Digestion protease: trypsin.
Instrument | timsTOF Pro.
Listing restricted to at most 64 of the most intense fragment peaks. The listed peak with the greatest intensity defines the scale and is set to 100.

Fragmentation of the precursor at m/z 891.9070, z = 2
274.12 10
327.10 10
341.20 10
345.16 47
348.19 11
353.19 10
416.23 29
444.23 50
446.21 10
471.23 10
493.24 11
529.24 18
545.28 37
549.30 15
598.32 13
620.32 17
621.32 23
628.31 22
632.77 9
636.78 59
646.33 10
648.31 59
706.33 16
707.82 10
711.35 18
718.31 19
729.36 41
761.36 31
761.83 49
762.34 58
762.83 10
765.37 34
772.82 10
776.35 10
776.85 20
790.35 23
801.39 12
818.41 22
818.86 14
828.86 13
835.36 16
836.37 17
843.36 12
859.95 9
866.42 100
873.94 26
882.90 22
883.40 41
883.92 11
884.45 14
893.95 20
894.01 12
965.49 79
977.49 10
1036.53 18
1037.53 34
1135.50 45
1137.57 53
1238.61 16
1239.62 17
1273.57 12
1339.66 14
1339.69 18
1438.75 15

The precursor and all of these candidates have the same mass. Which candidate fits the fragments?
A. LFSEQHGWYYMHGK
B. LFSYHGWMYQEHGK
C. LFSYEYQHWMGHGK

B fits best. How many b and y ions does each candidate match? 8 for A, 12 for B and 8 for C.

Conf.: 0.99
Labelled peaks: 648.31 (b(5)), 636.78 (y(10)^2), 762.34 (y(12)^2 M+1), 761.83 (y(12)^2), 1135.50 (y(9)), 883.40 (p-NH3^2), 761.36 (y(6)), 790.35 (b(12)^2), 882.90 (p-H2O^2), 718.31 (y(11)^2), 620.32 (a(5)), 835.36 (y(13)^2), 818.86 (b(13)^2), 348.19 (b(3)), 493.24 (b(4)-H2O), 446.21 (b(7)^2), 341.20 (y(3))